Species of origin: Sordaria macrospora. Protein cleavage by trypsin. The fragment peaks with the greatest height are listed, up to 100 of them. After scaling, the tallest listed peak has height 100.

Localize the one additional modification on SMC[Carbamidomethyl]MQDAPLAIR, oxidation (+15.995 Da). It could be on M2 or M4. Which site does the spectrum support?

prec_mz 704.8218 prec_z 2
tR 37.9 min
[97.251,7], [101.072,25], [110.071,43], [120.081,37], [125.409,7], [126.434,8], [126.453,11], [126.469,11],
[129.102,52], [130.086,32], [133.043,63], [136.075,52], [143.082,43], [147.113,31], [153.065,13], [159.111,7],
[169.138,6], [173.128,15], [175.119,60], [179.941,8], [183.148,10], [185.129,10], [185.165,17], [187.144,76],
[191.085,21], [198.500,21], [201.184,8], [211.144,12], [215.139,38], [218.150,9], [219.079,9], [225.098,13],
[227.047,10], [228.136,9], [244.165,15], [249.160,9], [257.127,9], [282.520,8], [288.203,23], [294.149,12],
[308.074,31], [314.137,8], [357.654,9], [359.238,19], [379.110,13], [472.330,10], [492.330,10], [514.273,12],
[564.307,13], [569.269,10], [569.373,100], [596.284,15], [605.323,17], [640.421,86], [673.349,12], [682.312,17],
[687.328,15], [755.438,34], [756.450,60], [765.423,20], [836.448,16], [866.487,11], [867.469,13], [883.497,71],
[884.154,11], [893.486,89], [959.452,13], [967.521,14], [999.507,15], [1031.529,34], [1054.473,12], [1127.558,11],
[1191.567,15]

Ion evidence (b2 at 219.079 and b3 at 379.110) fits M4, not M2. The location is M4: SMC[Carbamidomethyl]M[Oxidation]QDAPLAIR.

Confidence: firm, 99%
Fragment assignments: 569.373 = y5, 640.421 = y6, 883.497 = y8, 133.043 = imm C(cam), 175.119 = y1, 755.438 = y7, 101.072 = imm Q, 288.203 = y2, 191.085 = a2, 359.238 = y3, 379.110 = b3, 219.079 = b2